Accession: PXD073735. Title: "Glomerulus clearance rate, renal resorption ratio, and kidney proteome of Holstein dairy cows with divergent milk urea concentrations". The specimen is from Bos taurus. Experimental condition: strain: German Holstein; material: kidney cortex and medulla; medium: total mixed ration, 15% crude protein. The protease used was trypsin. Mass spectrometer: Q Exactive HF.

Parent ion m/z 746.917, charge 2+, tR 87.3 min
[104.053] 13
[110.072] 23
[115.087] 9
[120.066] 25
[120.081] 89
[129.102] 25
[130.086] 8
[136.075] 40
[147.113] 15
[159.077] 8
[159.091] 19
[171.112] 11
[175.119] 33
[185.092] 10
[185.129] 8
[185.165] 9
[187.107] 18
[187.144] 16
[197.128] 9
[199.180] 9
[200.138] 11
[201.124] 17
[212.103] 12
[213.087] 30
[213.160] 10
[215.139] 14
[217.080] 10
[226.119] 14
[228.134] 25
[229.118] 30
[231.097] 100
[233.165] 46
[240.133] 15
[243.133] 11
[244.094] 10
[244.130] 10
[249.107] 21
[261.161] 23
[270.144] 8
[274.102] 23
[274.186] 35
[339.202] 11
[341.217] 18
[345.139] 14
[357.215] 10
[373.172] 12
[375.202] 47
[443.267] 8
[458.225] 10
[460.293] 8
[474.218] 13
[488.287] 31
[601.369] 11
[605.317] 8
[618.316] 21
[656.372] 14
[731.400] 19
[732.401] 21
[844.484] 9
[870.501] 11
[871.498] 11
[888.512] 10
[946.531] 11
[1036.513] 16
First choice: FINLLTSVLGSVET (prob. 99%)
Modified residues: none
Formula: C68H113N15O22
Theoretical neutral mass: 1491.8185 Da
From protein: Kynureninase (KYNU, A0A3Q1MGN6)
Position in protein: 482-495
Measured neutral mass: 1491.819 Da
Peaks accounted for: 120.066 (y1); 120.081 (immonium F); 226.119 (int(GSV-H2O)); 231.097 (y2-H2O); 233.165 (a2); 244.130 (int(GSV)); 249.107 (y2); 261.161 (b2); 341.217 (int(INL)); 357.215 (int(SVLG)); 373.172 (int(GSVE)); 375.202 (b3); 460.293 (a4); 474.218 (y5-H2O); 488.287 (b4); 601.369 (b5); 605.317 (y6); 870.501 (b8-H2O); 871.498 (b8-NH3); 888.512 (b8)
Likely interfering peptide: TGDAISVMSEVAQTLLTQDVR, charge 3, m/z 745.38; its peaks: 159.077 (b2); 175.119 (y1); 274.102 (b3); 274.186 (y2); 345.139 (b4); 458.225 (b5); 618.316 (y5); 731.400 (y6); 844.484 (y7)